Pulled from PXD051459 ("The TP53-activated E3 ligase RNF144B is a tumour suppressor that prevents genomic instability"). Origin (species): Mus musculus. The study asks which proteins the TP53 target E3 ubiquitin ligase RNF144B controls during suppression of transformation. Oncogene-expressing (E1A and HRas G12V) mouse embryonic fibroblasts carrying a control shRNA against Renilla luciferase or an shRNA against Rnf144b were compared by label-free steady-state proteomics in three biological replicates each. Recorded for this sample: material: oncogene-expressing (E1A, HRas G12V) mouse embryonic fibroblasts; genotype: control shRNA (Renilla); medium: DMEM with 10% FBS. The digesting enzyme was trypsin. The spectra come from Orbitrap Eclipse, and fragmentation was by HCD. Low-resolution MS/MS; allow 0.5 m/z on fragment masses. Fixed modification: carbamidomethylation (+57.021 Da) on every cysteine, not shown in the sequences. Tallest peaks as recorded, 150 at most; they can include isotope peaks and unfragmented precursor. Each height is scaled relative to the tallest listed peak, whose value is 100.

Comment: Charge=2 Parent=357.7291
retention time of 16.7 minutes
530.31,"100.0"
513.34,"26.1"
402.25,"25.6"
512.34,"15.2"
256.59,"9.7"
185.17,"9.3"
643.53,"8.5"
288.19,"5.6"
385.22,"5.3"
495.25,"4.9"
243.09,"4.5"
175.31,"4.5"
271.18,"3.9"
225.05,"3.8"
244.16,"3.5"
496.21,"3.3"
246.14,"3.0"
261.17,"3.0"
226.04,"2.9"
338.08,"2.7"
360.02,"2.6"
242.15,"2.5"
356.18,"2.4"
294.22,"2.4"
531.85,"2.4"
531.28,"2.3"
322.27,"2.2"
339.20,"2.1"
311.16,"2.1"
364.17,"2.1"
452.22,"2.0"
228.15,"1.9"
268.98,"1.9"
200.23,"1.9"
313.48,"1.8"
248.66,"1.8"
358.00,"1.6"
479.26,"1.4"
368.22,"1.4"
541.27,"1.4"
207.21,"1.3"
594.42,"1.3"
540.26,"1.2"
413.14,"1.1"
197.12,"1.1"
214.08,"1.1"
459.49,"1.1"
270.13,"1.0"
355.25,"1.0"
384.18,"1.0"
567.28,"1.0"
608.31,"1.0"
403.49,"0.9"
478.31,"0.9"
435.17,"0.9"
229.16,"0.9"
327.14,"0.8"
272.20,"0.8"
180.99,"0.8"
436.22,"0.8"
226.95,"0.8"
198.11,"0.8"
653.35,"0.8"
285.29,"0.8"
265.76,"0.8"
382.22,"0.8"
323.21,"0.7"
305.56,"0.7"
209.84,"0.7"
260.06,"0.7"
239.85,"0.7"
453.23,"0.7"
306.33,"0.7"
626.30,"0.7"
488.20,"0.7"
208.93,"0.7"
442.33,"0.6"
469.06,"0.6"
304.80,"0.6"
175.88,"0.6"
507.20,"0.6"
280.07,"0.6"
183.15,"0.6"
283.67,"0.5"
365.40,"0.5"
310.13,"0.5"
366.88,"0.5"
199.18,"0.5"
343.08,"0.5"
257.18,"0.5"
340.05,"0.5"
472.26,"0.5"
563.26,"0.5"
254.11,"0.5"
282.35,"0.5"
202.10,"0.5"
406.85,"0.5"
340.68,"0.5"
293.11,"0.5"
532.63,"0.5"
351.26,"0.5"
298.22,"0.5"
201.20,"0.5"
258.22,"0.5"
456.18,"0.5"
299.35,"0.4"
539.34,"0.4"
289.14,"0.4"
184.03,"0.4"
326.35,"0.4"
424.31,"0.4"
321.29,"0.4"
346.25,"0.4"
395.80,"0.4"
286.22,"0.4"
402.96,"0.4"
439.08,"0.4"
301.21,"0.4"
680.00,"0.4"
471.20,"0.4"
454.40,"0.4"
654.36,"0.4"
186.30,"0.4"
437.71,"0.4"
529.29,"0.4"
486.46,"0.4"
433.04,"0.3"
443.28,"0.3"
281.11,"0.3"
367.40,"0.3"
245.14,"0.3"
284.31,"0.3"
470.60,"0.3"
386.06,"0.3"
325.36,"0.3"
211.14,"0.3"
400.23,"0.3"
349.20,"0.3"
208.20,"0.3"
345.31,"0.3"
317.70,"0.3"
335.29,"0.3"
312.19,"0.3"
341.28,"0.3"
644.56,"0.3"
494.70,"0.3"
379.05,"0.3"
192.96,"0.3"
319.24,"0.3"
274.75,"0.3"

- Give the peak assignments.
  261.17 [y2+ +NK], 530.31 [y5+ +AVV], 643.53 [y6+ +I], 322.27 [y6++], 185.17 [b2+ +AI], 243.09 [y2-H2O+], 512.34 [y5-H2O+], 513.34 [y5-NH3+], 531.28 [y5+ 13C], 644.56 [y6+ 13C]

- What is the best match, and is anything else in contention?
  AIAVVNK [almost certain]

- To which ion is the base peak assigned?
  m/z 530.31 is assigned as y5+, that is, the last 5 residues (AVVNK), charge 1+.

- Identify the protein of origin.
  Afadin (Afdn, Q9QZQ1), residues 663 to 669.

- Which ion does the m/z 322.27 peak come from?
  The ion y6++ gives the peak at m/z 322.27; it corresponds to the last 6 residues (IAVVNK), charge 2+.

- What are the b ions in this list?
  b2.